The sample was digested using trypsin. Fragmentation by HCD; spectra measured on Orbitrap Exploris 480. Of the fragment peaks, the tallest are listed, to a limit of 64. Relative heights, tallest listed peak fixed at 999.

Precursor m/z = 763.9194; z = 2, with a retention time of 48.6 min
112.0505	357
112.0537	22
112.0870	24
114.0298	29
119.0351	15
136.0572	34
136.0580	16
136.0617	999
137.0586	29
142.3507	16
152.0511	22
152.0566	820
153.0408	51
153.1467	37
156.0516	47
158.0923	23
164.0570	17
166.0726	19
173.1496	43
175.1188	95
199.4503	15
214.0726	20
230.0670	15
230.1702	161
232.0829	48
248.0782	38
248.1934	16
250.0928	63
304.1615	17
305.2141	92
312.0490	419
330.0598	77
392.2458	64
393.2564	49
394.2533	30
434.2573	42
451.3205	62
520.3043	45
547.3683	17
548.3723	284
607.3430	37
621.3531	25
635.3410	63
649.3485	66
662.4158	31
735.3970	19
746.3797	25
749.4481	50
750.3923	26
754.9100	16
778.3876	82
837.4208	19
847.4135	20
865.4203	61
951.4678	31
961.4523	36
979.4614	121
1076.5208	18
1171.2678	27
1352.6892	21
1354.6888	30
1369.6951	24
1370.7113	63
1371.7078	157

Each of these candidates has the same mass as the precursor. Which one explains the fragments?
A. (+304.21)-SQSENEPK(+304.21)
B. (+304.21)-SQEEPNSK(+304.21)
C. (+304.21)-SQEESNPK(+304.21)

Answer: C ((+304.21)-SQEESNPK(+304.21)).

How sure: 99%
Fragment annotation: 451.3205 = y1, 548.3723 = y2, 662.4158 = y3, 749.4481 = y4, 392.2458 = b1, 520.3043 = b2, 649.3485 = b3, 778.3876 = b4, 865.4203 = b5, 979.4614 = b6, 1076.5208 = b7, 847.4135 = b5-18, 961.4523 = b6-18, 621.3531 = a3, 750.3923 = a4, 837.4208 = a5, 951.4678 = a6, 754.9100 = precursor-18^2+, 305.2141 = cleaved tag